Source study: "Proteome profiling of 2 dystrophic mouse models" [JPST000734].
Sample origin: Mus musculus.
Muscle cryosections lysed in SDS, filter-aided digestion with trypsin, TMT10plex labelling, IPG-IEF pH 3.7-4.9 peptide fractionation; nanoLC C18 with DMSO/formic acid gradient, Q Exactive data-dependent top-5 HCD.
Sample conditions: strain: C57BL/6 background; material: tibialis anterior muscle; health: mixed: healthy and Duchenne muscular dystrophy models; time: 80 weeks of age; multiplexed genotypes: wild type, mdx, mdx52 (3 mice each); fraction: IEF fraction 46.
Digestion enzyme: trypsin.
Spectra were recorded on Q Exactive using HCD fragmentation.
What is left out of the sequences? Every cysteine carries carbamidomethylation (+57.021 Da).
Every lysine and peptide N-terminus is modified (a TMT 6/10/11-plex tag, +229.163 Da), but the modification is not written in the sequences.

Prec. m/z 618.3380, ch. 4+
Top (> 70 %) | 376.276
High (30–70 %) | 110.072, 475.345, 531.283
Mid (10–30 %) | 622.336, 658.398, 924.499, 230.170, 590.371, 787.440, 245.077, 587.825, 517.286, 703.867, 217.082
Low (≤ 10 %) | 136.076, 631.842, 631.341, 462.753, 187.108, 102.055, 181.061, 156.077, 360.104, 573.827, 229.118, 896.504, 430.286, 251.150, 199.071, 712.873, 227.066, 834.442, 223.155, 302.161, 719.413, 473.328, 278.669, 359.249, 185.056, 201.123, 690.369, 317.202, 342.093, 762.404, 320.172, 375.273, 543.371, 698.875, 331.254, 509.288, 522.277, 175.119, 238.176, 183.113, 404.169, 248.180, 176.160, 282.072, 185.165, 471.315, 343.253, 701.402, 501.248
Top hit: SLLDEHHISYVIDEDVK
Confidence in the match: confident, 99%
Modifications: only the fixed ones
Elemental formula: C105[13C]8H178N24[15N]2O35
Theoretical neutral mass: 2469.3157 Da
Error: +2.9 ppm
Explained intensity: 86%
Organism: Mus musculus
Neutral mass: 2469.323 Da
Assigned peaks:
376.28: y1
475.35: y2
238.18: y2^2+
590.37: y3
719.41: y4
834.44: y5
317.20: b1
430.29: b2
543.37: b3
658.40: b4
787.44: b5
924.50: b6
462.75: b6^2+
531.28: b7^2+
587.83: b8^2+
631.34: b9^2+
712.87: b10^2+
762.40: b11^2+
359.25: y1-17
701.40: y4-18
522.28: b7-18^2+
622.34: b9-18^2+
703.87: b10-18^2+
896.50: a6
183.11: IS-18 internal
201.12: IS internal
217.08: DE-28 internal
223.16: HI-28 internal
227.07: DE-18 internal
229.12: LD internal
245.08: DE internal
251.15: HI internal
342.09: DED-18 internal
360.10: DED internal
404.17: EHH internal
501.25: HISY internal
102.06: imm. E
110.07: imm. H
136.08: imm. Y
230.17: tag ion
631.84: b9^2+ M+1